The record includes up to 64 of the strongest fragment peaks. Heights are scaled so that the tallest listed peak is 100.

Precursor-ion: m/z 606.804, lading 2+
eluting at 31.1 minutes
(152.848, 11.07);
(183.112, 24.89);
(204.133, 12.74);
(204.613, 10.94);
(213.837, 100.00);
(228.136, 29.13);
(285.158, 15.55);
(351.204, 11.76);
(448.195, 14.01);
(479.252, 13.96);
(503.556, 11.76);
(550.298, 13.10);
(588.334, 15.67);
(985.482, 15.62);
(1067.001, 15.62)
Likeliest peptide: LNGYNTAQFGK, 99%
Chemical formula: C54H81N15O17
Calculated monoisotopic mass: 1211.5935 Da
Intensity explained: 35%
Backbone bonds with an ion: 6 of 10
Protein: Arylsulfatase AtsD (atsD, A0A2I7W4C5)
Taxon: Mycobacterium tuberculosis
Neutral mass: 1211.593 Da
Identified fragments:
m/z 204.133: y2
m/z 228.136: b2
m/z 285.158: b3
m/z 351.204: y3
m/z 479.252: y4
m/z 550.298: y5
m/z 985.482: y9

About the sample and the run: Sample species: Mycobacterium tuberculosis. The sample: material: cells; medium: Middlebrook 7H9 with OADC; extract: whole-cell lysate, in-gel trypsin digest. The peptides come from proteins digested with trypsin. The instrument was Q Exactive.